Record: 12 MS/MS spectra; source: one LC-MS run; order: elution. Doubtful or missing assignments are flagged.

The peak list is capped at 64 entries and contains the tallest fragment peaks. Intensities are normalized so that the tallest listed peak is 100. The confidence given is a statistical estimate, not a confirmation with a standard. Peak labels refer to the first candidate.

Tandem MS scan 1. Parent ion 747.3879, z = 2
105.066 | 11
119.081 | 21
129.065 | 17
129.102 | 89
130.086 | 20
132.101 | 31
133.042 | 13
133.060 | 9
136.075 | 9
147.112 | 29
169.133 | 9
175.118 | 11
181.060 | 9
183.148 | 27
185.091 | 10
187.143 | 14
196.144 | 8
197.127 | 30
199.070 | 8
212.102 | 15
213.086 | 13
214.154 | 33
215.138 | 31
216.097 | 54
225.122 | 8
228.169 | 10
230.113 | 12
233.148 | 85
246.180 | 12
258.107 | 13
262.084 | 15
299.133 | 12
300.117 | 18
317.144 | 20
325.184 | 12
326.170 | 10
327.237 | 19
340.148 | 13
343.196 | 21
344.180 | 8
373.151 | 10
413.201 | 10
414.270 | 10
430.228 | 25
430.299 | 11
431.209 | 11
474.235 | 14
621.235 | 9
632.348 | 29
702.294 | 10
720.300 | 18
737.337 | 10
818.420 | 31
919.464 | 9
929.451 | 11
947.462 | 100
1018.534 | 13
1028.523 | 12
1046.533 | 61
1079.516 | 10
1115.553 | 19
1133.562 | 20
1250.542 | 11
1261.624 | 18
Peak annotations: 132.101 [y_1]; 233.148 [y_2]; 228.169 [b_2]; 327.237 [b_3]; 414.270 [b_4]; 818.420 [b_8]; 947.462 [b_9]; 474.235 [b_9++]; 1046.533 [b_10]; 1133.562 [b_11]; 1261.624 [b_12]; 215.138 [y_2-H2O]; 343.196 [y_3-H2O]; 344.180 [y_3-NH3]; 430.228 [y_4-H2O]; 431.209 [y_4-NH3]; 929.451 [b_9-H2O]; 1028.523 [b_10-H2O]; 1115.553 [b_11-H2O]; 919.464 [a_9]; 1018.534 [a_10]; 212.102 [internal QT-H2O]; 216.097 [internal SQ]; 230.113 [internal QT]; 299.133 [internal SQT-H2O]; 317.144 [internal SQT]
Match: KVVSSSTEEVSQTL
Conf.: 99%
Explained intensity: 52%
Cleavages seen: 9 of 13
Source protein: Keratin, type I cytoskeletal 13-like (LOC115575999, A0A671WEC4)
Protein positions: 448-461

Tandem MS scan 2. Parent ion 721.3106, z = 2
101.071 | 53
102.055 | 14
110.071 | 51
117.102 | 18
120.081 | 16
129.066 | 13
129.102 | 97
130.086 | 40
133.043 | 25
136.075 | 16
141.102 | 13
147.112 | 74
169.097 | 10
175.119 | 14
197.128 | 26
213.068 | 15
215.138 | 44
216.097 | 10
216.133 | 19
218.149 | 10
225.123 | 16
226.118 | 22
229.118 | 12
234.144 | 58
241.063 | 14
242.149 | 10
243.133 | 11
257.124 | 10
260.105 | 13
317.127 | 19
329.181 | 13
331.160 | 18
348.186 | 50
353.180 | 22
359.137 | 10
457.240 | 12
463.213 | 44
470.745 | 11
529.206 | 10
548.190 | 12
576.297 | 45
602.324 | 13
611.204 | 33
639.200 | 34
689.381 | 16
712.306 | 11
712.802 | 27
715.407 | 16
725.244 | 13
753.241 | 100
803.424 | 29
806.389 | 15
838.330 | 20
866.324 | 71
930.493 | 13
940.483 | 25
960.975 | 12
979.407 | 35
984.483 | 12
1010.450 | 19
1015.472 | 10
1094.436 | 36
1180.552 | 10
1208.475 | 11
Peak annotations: 147.112 [y_1]; 234.144 [y_2]; 348.186 [y_3]; 463.213 [y_4]; 576.297 [y_5]; 689.381 [y_6]; 803.424 [y_7]; 940.483 [y_8]; 470.745 [y_8++]; 241.063 [b_2]; 639.200 [b_5]; 753.241 [b_6]; 866.324 [b_7]; 979.407 [b_8]; 1094.436 [b_9]; 1208.475 [b_10]; 129.102 [y_1-H2O]; 130.086 [y_1-NH3]; 216.133 [y_2-H2O]; 331.160 [y_3-NH3]; 213.068 [a_2]; 611.204 [a_5]; 725.244 [a_6]; 838.330 [a_7]; 712.306 [prec-H2O++]; 712.802 [prec-NH3++]; 229.118 [internal LD]; 359.137 [internal PTC[+57.0215]]; 110.071 [immonium H]; 133.043 [immonium C(cam)]
Match: C[+39.9949]PTC[+57.0215]HNILDNSK
Conf.: 75%

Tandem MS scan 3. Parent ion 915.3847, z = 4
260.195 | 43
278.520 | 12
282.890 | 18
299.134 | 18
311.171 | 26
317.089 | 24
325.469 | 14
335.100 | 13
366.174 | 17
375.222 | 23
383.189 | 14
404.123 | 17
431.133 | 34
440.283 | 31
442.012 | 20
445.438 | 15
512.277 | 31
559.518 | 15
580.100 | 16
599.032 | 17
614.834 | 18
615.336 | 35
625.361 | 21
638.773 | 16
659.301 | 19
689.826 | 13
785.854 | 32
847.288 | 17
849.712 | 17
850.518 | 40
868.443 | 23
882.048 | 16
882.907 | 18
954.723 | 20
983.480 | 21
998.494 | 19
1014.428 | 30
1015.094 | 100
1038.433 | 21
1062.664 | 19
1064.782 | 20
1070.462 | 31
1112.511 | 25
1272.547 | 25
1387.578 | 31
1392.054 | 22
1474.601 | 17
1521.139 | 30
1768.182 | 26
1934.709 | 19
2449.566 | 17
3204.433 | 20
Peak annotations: 260.195 [y_2]; 375.222 [y_3]; 512.277 [y_4]; 625.361 [y_5]; 868.443 [y_7]; 983.480 [y_8]; 1112.511 [y_9]; 1272.547 [y_10]; 1387.578 [y_11]; 1474.601 [y_12]; 1521.139 [y_27++]; 1014.428 [y_27+++]; 1070.462 [y_29+++]; 335.100 [b_3]; 317.089 [b_3-H2O]; 431.133 [b_4-H2O]; 299.134 [internal SNP]; 311.171 [internal PVN]; 366.174 [internal DLH]
Match: SC[+57.0215]SNPAPVNGGQHC[+57.0215]IGETSETSDC[+57.0215]EDQDLHDLK selected as M+1
Conf.: 85%
Explained intensity: 40%
Cleavages seen: 13 of 32
Source protein: Complement component C7 (c7a, A0A671V8N2)
Protein positions: 504-536

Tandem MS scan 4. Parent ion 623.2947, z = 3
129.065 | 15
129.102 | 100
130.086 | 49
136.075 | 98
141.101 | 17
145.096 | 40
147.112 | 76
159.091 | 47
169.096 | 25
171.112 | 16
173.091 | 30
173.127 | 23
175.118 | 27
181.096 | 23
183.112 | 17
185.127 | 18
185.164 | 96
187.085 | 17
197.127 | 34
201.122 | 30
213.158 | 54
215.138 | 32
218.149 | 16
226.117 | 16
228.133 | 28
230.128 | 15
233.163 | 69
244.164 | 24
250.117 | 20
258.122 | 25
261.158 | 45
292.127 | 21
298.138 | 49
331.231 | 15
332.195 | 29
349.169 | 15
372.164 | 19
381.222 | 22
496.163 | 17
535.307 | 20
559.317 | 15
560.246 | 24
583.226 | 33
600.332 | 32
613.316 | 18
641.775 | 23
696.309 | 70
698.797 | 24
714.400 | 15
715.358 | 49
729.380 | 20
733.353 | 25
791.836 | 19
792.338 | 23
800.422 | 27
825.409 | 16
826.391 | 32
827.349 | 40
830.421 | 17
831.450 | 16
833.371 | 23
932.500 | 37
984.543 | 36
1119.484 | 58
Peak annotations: 147.112 [y_1]; 349.169 [y_3]; 1119.484 [y_10]; 560.246 [y_10++]; 641.775 [y_11++]; 698.797 [y_12++]; 791.836 [y_13++]; 827.349 [y_14++]; 213.158 [b_2]; 129.102 [y_1-H2O]; 130.086 [y_1-NH3]; 185.164 [a_2]; 372.164 [internal AWN]; 136.075 [immonium Y]; 159.091 [immonium W]; 792.338 [y_13++ M+1]
Match: VLAWNYPTGREDDSDK selected as M+2
Conf.: 90%
Explained intensity: 38%
Cleavages seen: 7 of 15
Source protein: Glycogen debranching enzyme (AGL, A0A671UFB2)
Protein positions: 72-87

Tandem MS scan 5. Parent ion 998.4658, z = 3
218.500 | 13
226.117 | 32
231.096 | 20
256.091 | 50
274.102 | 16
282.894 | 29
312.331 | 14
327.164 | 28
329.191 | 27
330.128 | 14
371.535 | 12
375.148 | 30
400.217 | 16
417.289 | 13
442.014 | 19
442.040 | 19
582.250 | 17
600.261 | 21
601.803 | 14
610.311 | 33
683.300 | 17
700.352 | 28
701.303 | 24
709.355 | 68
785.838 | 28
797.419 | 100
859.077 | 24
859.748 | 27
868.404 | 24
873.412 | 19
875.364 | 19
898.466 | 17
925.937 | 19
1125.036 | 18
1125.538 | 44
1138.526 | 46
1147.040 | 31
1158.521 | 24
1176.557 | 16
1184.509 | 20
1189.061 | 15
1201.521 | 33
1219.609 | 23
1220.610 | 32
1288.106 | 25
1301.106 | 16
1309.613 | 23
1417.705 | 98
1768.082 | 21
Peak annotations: 329.191 [y_3]; 797.419 [y_9]; 898.466 [y_10]; 1219.609 [y_13]; 610.311 [y_13++]; 1417.705 [y_15]; 709.355 [y_15++]; 274.102 [b_3]; 375.148 [b_4]; 600.261 [b_7]; 701.303 [b_8]; 700.352 [y_15-H2O++]; 256.091 [b_3-H2O]; 582.250 [b_7-H2O]; 683.300 [b_8-H2O]; 226.117 [internal PGA]; 231.096 [internal ET]; 327.164 [internal TPGA]; 1220.610 [y_13 M+1]
Match: GSETPGATPSTRMWDPTPSHTPAGAATPGR selected as M+2
Conf.: 90%
Explained intensity: 51%
Cleavages seen: 9 of 29
Source protein: Splicing factor 3B subunit 1 (SF3B1, A0A671YK81)
Protein positions: 252-281

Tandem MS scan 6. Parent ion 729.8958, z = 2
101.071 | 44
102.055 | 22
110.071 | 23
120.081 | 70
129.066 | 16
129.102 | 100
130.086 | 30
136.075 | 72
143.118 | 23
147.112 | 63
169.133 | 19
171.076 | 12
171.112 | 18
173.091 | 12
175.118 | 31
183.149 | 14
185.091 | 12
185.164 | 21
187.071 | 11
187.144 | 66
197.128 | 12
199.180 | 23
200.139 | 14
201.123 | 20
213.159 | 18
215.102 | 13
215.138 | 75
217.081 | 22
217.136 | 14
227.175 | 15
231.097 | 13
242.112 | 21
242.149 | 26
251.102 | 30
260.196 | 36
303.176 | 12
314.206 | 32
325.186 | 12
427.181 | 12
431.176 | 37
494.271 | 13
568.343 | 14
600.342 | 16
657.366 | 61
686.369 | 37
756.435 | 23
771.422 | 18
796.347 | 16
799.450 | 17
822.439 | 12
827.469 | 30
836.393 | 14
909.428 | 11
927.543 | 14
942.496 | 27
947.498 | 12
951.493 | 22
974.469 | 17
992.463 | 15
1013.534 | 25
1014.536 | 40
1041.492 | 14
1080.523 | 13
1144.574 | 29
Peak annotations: 175.118 [y_1]; 303.176 [y_2]; 600.342 [y_5]; 657.366 [y_6]; 756.435 [y_7]; 827.469 [y_8]; 942.496 [y_9]; 1013.534 [y_10]; 1144.574 [y_11]; 215.138 [b_2]; 314.206 [b_3]; 197.128 [b_2-H2O]; 187.144 [a_2]; 242.112 [internal GPS]; 325.186 [internal AVGP]; 101.071 [immonium Q]; 1014.536 [y_10 M+1]
Match: TLVMADAVGPSLQR selected as M+1
Conf.: 99%
Explained intensity: 34%
Cleavages seen: 10 of 13
Source protein: Proline, glutamate and leucine rich protein 1 (pelp1, A0A671XEJ1)
Protein positions: 464-477

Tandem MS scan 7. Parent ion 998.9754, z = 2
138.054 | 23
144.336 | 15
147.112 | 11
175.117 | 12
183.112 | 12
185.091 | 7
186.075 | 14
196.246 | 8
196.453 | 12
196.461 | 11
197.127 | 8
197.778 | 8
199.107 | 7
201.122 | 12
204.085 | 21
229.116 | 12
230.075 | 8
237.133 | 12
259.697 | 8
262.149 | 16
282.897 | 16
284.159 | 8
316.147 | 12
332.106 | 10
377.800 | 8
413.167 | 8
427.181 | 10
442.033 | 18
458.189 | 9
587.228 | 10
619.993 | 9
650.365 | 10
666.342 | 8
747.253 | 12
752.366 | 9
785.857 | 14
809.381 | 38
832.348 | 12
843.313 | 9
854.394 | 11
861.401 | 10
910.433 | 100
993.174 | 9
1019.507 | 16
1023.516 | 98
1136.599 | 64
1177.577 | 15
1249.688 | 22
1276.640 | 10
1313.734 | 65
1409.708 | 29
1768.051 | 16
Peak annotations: 175.117 [y_1]; 262.149 [y_2]; 752.366 [y_6]; 809.381 [y_7]; 910.433 [y_8]; 1023.516 [y_9]; 1136.599 [y_10]; 1249.688 [y_11]; 1409.708 [y_12]; 229.116 [b_2]; 458.189 [b_4]; 587.228 [b_5]; 747.253 [b_6]; 843.313 [b_7-NH3]; 201.122 [a_2]; 316.147 [a_3]; 230.075 [internal DN]
Match: LDDNEC[+57.0215]LIITGSQQFSR selected as M+1
Conf.: 99%
Explained intensity: 51%
Cleavages seen: 11 of 16
Source protein: poly(ADP-ribose) glycohydrolase (pargl, A0A671YJW5)
Protein positions: 490-506

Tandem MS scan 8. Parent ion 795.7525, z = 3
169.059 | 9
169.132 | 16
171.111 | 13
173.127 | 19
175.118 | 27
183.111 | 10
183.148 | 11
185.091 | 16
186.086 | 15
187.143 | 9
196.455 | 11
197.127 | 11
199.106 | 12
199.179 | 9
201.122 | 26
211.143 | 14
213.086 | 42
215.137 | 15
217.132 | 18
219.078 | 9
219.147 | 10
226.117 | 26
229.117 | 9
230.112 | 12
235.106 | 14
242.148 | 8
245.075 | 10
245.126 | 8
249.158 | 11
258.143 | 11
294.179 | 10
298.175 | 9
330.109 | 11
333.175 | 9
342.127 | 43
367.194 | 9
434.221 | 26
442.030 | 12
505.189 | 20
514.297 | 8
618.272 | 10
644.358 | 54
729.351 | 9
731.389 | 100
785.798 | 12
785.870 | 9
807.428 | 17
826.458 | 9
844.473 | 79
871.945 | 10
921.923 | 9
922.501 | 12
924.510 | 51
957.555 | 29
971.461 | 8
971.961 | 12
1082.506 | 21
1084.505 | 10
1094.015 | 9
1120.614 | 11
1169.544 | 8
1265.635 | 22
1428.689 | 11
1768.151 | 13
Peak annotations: 333.175 [y_3]; 434.221 [y_4]; 644.358 [y_6]; 731.389 [y_7]; 844.473 [y_8]; 957.555 [y_9]; 1120.614 [y_10]; 924.510 [b_9]; 1265.635 [b_12]; 1428.689 [b_13]; 258.143 [y_2-H2O]; 826.458 [y_8-H2O]; 199.106 [b_2-NH3]; 807.428 [b_8-H2O]; 298.175 [internal PSI]; 342.127 [internal PDE]; 505.189 [internal PDEY]; 618.272 [internal PDEYL]
Match: SKPQPSISVPDEYLISPITGEK
Conf.: 90%
Explained intensity: 46%
Cleavages seen: 8 of 21
Source protein: Splicing factor 3A subunit 1 (SF3A1, A0A671UT06)
Protein positions: 387-408

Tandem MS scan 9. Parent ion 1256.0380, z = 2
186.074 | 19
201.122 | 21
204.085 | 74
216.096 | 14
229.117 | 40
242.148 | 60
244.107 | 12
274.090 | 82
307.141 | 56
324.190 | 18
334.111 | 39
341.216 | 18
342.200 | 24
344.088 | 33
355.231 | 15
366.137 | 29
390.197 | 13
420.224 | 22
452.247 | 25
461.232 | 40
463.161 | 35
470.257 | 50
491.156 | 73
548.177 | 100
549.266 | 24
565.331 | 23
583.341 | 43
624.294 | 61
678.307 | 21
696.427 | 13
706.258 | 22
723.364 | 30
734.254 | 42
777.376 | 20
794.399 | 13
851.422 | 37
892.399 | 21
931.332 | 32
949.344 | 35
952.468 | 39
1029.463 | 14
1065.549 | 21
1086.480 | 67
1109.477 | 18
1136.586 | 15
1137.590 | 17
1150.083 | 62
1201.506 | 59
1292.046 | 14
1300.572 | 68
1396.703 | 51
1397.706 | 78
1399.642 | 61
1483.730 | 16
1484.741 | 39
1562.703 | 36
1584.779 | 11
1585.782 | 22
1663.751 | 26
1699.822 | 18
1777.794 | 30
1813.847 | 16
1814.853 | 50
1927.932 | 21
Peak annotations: 307.141 [y_2]; 420.224 [y_3]; 549.266 [y_4]; 678.307 [y_5]; 777.376 [y_6]; 892.399 [y_7]; 1029.463 [y_8]; 1086.480 [y_9]; 1201.506 [y_10]; 1300.572 [y_11]; 1399.642 [y_12]; 1562.703 [y_13]; 1663.751 [y_14]; 1777.794 [y_15]; 344.088 [b_3]; 491.156 [b_4]; 548.177 [b_5]; 734.254 [b_6]; 949.344 [b_8]; 931.332 [b_8-H2O]; 463.161 [a_4]; 706.258 [a_6]
Match: C[+39.9949]EAFGWNTYVVDGHDVEELC[+57.0215]K
Conf.: 70%

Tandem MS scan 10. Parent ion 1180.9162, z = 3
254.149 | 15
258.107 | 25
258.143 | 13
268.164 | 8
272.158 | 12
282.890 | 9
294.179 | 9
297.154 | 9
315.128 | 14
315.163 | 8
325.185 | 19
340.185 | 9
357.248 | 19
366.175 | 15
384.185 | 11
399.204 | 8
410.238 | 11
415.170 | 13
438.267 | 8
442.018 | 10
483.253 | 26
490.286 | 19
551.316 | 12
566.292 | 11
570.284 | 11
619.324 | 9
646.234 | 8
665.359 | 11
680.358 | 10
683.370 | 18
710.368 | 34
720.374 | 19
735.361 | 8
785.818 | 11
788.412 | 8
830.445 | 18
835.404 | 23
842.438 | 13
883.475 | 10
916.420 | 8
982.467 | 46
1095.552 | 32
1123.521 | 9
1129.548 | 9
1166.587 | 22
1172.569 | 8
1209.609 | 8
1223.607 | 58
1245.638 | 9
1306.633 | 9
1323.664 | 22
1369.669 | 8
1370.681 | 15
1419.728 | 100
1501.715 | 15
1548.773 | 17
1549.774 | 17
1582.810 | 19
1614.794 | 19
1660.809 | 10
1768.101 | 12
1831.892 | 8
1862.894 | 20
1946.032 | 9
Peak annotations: 490.286 [y_4]; 619.324 [y_5]; 720.374 [y_6]; 835.404 [y_7]; 982.467 [y_8]; 1095.552 [y_9]; 1166.587 [y_10]; 1223.607 [y_11]; 1419.728 [y_13]; 710.368 [y_13++]; 258.143 [y_2-H2O]; 1370.681 [b_13-NH3]; 1501.715 [b_14-NH3]; 254.149 [internal PVG]; 325.185 [internal PVGA]; 438.267 [internal PVGAI]
Match: RFSSISITVSPPDMFDDHSPVGAIFDTETLEK selected as M+2
Conf.: 90%
Explained intensity: 43%
Cleavages seen: 9 of 31
Source protein: Desmoplakin (DSP, A0A671Y523)
Protein positions: 2446-2477

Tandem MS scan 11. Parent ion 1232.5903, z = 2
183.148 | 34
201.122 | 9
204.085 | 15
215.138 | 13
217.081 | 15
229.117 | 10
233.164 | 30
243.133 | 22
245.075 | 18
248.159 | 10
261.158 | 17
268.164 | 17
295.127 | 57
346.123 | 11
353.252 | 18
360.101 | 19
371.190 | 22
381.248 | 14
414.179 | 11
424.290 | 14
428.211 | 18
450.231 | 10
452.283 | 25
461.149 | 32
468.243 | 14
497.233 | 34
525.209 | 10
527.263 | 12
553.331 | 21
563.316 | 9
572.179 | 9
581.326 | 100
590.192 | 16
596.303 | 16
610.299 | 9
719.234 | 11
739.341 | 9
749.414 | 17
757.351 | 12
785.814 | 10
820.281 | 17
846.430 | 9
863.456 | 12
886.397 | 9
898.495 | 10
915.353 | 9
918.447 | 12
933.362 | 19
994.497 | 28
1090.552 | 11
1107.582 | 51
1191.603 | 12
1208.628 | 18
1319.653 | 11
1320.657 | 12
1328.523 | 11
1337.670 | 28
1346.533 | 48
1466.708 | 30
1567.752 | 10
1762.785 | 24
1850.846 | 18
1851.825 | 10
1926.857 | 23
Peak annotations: 295.127 [y_2]; 268.164 [b_3]; 381.248 [b_4]; 452.283 [b_5]; 581.326 [b_6]; 749.414 [b_8]; 863.456 [b_9]; 563.316 [b_6-H2O]; 846.430 [b_9-NH3]; 353.252 [a_4]; 424.290 [a_5]; 553.331 [a_6]; 346.123 [internal ETD]; 360.101 [internal DED]; 461.149 [internal TDED]
Match: LGPIAEPANM[+15.9949]LTEETDEDLLFE selected as M+1
Conf.: 90%
Explained intensity: 31%
Cleavages seen: 7 of 21
Source protein: V-type proton ATPase subunit D (ATP6V1D, A0A671UAG9)
Protein positions: 227-248

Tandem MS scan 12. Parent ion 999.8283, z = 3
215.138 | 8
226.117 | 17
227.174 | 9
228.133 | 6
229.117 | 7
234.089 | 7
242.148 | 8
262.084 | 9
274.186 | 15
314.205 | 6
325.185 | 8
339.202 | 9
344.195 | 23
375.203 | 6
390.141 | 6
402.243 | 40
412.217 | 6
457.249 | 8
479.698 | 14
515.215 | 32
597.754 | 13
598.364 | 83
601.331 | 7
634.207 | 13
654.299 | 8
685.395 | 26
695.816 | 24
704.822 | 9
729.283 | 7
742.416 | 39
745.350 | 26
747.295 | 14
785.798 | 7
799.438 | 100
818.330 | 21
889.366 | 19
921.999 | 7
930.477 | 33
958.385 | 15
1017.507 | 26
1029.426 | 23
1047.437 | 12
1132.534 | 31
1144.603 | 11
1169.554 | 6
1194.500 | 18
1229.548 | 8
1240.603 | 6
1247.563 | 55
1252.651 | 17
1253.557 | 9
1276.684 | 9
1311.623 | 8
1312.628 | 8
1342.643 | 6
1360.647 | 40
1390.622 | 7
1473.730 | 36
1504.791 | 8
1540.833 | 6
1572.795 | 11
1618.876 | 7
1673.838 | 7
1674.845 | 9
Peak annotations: 274.186 [y_2]; 402.243 [y_3]; 598.364 [y_5]; 685.395 [y_6]; 742.416 [y_7]; 799.438 [y_8]; 262.084 [b_2]; 390.141 [b_3]; 634.207 [b_5]; 747.295 [b_6]; 818.330 [b_7]; 889.366 [b_8]; 1047.437 [b_10]; 1194.500 [b_11]; 729.283 [b_6-H2O]; 958.385 [b_9-H2O]; 1029.426 [b_10-H2O]; 1390.622 [b_13-H2O]; 234.089 [a_2]; 215.138 [internal LT]; 227.174 [internal LL]; 228.133 [internal VQ]; 229.117 [internal LD]; 314.205 [internal LTV]; 325.185 [internal PVQ]; 412.217 [internal SPVQ]
Match: C[+57.0215]TQDELAASAFLTVLLDDSM[+15.9949]GGSPVQVR selected as M+1
Conf.: 90%
Explained intensity: 48%
Cleavages seen: 14 of 27
Source protein: Scinderin like b (scinlb, A0A671XT38)
Protein positions: 495-522

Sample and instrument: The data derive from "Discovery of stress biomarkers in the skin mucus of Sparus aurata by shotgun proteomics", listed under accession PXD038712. Sample source (organism): Sparus aurata. Sample details: material: skin mucus; treatment: hypoxia. Digest: trypsin. Instrument of acquisition: Q Exactive.